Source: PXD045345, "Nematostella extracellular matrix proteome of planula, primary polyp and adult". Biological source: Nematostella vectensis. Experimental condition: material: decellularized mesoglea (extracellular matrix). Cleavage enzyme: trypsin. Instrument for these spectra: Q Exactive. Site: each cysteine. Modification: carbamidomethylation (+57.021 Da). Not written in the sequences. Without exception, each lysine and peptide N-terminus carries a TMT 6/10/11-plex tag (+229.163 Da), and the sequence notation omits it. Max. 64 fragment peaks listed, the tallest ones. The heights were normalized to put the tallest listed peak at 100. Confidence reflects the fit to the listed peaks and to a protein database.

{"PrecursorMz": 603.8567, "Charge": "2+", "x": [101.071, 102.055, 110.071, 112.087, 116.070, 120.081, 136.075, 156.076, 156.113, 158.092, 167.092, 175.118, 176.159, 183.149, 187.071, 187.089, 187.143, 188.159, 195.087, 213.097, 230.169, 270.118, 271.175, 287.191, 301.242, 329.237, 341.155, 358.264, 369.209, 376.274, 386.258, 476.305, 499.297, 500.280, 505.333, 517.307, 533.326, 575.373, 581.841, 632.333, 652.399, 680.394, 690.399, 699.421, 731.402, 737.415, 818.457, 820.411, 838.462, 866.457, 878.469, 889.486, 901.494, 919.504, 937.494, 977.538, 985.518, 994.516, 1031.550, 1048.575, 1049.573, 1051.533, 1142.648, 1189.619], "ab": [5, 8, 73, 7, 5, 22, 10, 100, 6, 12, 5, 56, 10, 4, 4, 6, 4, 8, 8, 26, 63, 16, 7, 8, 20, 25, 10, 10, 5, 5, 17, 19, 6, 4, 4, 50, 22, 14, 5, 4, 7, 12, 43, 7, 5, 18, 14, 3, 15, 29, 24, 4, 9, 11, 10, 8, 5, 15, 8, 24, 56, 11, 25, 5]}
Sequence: VFVDQTLR
Match confidence: near certain, 99%
Modifications: only the fixed ones | Calculated mass: 1205.6971 Da | Error: +1.4 ppm | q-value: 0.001 | Source protein: BBSome complex member BBS1 (NEMVEDRAFT_v1g186039, A7S5W5) | Protein positions: 424-431 | Organism: Nematostella vectensis | Precursor neutral mass: 1205.699 Da
Ions assigned: 101.071 is immonium Q, 112.087 is immonium R-NH3, 120.081 is immonium F, 158.092 is y1-NH3, 175.118 is y1, 230.169 is whole tag, 271.175 is y2-NH3, 301.242 is a1, 329.237 is b1, 476.305 is b2, 499.297 is y4-H2O, 500.280 is y4-NH3, 517.307 is y4, 575.373 is b3, 632.333 is y5, 690.399 is b4, 731.402 is y6, 818.457 is b5, 878.469 is y7, 901.494 is b6-H2O, 919.504 is b6